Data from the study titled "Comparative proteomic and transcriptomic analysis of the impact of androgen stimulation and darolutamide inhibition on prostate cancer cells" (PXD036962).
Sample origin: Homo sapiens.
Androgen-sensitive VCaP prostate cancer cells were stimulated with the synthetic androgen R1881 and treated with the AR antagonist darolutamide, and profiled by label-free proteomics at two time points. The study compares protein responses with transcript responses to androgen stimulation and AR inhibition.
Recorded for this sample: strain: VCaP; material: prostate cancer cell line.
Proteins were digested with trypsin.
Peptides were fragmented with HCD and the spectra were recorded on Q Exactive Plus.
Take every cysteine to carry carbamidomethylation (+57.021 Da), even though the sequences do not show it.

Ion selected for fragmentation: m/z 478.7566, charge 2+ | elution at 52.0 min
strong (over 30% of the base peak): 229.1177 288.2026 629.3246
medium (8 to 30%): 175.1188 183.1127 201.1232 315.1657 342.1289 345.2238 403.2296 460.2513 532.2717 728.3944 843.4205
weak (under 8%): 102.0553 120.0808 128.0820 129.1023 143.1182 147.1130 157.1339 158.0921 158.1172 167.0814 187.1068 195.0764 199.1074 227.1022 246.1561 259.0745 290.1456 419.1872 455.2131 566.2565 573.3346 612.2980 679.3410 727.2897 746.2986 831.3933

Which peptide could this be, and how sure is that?
LDVPEDLR (0.99)

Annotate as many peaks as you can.
mz,ion
175.1188,y1
288.2026,y2
403.2296,y3
532.2717,y4
629.3246,y5
315.1657,y5²⁺
728.3944,y6
843.4205,y7
229.1177,b2
158.0921,y1-NH3
612.2980,y5-NH3
201.1232,a2
199.1074,int(PE-CO)
227.1022,int(PE)
342.1289,int(PED)
455.2131,int(PEDL)
102.0553,imm(E)

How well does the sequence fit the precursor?
Against the calculated m/z of 478.7560, the error is +1.2 ppm.

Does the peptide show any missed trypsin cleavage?
Missed sites: 0.

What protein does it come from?
Fragile X messenger ribonucleoprotein 1 (FMR1, Q06787), residues 131 to 138.

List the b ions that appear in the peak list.
b2.